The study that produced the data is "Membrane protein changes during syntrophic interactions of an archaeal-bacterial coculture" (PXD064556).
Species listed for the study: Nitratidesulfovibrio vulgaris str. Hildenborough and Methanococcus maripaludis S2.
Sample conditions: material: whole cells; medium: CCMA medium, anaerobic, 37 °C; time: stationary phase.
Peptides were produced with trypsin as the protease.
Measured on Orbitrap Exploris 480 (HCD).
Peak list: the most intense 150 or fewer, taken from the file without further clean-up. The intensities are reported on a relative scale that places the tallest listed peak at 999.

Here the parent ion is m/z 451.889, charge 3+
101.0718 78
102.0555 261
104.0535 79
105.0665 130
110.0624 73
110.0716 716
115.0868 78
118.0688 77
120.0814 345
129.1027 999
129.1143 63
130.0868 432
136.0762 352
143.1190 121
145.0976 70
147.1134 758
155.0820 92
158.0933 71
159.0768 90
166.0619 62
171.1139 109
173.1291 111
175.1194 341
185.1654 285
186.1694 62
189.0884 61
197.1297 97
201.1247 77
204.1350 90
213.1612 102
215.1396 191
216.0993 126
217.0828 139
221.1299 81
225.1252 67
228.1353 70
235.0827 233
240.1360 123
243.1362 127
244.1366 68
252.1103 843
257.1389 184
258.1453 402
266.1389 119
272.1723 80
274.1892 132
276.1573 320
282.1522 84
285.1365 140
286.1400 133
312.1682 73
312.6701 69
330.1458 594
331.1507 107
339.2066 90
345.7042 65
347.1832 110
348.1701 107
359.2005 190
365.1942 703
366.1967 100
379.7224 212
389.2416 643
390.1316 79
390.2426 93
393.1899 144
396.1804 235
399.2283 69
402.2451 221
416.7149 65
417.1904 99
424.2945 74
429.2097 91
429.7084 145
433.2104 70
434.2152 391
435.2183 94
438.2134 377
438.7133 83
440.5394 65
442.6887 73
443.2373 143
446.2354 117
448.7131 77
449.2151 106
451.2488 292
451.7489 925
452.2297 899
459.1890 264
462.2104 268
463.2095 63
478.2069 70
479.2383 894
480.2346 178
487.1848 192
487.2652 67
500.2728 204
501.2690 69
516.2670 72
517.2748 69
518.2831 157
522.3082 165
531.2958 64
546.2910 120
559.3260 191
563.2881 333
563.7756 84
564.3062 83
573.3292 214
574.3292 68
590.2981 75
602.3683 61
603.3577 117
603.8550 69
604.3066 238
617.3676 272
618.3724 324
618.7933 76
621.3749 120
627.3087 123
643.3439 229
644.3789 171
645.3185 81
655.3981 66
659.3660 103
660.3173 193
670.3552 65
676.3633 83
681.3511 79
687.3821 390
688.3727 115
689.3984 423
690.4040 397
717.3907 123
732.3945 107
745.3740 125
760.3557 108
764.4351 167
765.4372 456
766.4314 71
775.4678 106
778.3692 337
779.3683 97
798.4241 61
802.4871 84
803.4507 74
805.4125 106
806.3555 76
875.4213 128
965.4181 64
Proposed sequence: NHLNPN(-17.03)YELEK 0.75
Precursor neutral mass: 1352.645 Da
Identified fragments: 102.0555 imm. E; 110.0716 imm. H; 129.1027 y1-H2O; 130.0868 y1-NH3; 136.0762 imm. Y; 147.1134 y1; 235.0827 b2-NH3; 252.1103 b2; 258.1453 y2-H2O; 276.1573 y2; 347.1832 b3-H2O; 348.1701 b3-NH3; 365.1942 b3; 366.1967 b3 M+1; 389.2416 y3; 390.1316 int. N(-17.03)YE; 390.2426 y3 M+1; 429.2097 y7-H2O++; 438.2134 y7++; 438.7133 y7++ M+1; 462.2104 b4-NH3; 463.2095 b4-NH3 M+1; 479.2383 b4; 487.1848 int. PN(-17.03)YE; 500.2728 y4-H2O; 518.2831 y4; 681.3511 y5; 760.3557 y6-H2O; 778.3692 y6; 779.3683 y6 M+1; 875.4213 y7; 965.4181 b8